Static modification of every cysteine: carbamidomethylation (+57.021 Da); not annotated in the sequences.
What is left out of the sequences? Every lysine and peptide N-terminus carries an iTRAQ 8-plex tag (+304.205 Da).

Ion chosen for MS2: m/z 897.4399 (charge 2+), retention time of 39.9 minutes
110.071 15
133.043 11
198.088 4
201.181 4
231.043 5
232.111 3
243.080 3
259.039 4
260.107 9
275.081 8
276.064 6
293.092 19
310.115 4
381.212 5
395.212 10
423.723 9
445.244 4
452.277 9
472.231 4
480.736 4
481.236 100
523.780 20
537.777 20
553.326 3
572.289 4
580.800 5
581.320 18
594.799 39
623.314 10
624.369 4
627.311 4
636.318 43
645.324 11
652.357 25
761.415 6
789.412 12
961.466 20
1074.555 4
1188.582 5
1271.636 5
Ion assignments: 293.092: y2, 452.277: b1, 581.320: b2, 652.357: b3, 789.412: b4, 961.466: b6, 481.236: b6(2+), 1074.555: b7, 537.777: b7(2+), 1188.582: b8, 594.799: b8(2+), 645.324: b9(2+), 275.081: y2-18, 276.064: y2-17, 472.231: b6-18(2+), 1271.636: b9-18, 636.318: b9-18(2+), 553.326: a2, 624.369: a3, 232.111: int. VC-28, 260.107: int. VC, 310.115: int. HGD, 110.071: imm. H, 133.043: imm. C(cam)
Top candidate: FEAHGDINTIVCN - high, 99%
Mods: only the fixed ones | Elemental formula: C70[13C]7H120N21[15N]O25S | Matched intensity: 80% | Bond coverage: 9 of 12 | Neutral mass: 1792.865 Da | Cleavage: one end was not made by the enzyme | Residues whose order the peaks leave open: G5-D6, I10-V11, C12-N13

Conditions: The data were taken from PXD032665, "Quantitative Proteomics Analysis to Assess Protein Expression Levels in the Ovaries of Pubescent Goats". Source species: Capra hircus. Conditions of this sample: strain: Anhui white goat; material: ovary; itraq mix: prepubertal and pubertal ovaries. Digestion was done with trypsin. Spectra from Q Exactive HF.